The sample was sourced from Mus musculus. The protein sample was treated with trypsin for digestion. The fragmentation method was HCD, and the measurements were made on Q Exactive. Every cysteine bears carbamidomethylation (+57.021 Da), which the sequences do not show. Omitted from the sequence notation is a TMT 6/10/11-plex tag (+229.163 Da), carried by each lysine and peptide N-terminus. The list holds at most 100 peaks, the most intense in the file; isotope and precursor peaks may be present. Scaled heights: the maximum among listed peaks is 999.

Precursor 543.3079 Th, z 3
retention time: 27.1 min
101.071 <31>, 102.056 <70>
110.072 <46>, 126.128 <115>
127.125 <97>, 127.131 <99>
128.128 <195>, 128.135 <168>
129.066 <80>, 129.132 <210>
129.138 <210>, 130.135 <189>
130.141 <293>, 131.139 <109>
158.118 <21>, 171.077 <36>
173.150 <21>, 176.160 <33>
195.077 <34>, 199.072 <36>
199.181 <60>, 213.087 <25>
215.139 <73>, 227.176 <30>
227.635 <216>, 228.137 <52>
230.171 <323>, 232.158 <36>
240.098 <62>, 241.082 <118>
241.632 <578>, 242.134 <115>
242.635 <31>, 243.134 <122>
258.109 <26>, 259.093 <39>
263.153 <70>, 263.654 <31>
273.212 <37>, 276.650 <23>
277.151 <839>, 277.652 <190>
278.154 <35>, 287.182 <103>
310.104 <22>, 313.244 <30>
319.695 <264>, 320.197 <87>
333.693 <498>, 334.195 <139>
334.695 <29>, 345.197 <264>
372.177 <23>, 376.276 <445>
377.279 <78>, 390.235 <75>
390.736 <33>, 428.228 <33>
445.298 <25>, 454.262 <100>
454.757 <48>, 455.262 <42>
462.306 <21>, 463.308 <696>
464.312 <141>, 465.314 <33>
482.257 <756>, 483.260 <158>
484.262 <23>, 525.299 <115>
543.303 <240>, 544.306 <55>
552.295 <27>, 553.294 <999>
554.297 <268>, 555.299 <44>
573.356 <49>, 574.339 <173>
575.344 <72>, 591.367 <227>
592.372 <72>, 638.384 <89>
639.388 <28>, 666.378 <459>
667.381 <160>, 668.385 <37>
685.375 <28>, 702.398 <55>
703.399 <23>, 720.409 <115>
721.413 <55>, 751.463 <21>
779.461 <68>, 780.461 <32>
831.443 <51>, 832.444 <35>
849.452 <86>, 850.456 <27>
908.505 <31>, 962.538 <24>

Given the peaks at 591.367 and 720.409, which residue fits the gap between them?
Difference 129.042, in line with glutamate (E) (residue mass 129.043).

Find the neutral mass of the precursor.
The value is 1626.902 Da, the product of (m/z − 1.00728) and 3.

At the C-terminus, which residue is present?
Lysine, symbol K.

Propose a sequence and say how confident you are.
* DHALLEEQSK [near certain, 99%]

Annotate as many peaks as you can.
376.276,y1
463.308,y2
232.158,y2(2+)
591.367,y3
720.409,y4
849.452,y5
962.538,y6
345.197,b1
482.257,b2
241.632,b2(2+)
553.294,b3
277.151,b3(2+)
666.378,b4
333.693,b4(2+)
779.461,b5
390.235,b5(2+)
908.505,b6
454.757,b6(2+)
445.298,y2-H2O
573.356,y3-H2O
574.339,y3-NH3
287.182,y3-H2O(2+)
702.398,y4-H2O
831.443,y5-H2O
454.262,a2
525.299,a3
638.384,a4
751.463,a5
543.303,precursor(3+)
199.181,int LL-CO
215.139,int LE-CO
227.176,int LL
240.098,int EQ-H2O
241.082,int EE-H2O
243.134,int LE
258.109,int EQ
259.093,int EE
372.177,int LEE
101.071,immonium Q
102.056,immonium E
110.072,immonium H
230.171,whole tag
126.128,reporter ion
127.125,reporter ion
127.131,reporter ion
128.128,reporter ion
128.135,reporter ion
129.132,reporter ion
129.138,reporter ion
130.135,reporter ion
130.141,reporter ion
131.139,reporter ion
242.134,b2(2+) 13C
242.635,b2(2+) 13C2
277.652,b3(2+) 13C
278.154,b3(2+) 13C2
334.195,b4(2+) 13C
334.695,b4(2+) 13C2
377.279,y1 13C
390.736,b5(2+) 13C
455.262,b6(2+) 13C
464.312,y2 13C
465.314,y2 13C2
483.260,b2 13C
484.262,b2 13C2
554.297,b3 13C
555.299,b3 13C2
575.344,y3-NH3 13C
592.372,y3 13C
639.388,a4 13C
667.381,b4 13C
668.385,b4 13C2
703.399,y4-H2O 13C
721.413,y4 13C
780.461,b5 13C
832.444,y5-H2O 13C
850.456,y5 13C

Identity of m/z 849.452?
m/z 849.452 is y5: the last 5 residues (EEQSK), charge 1+.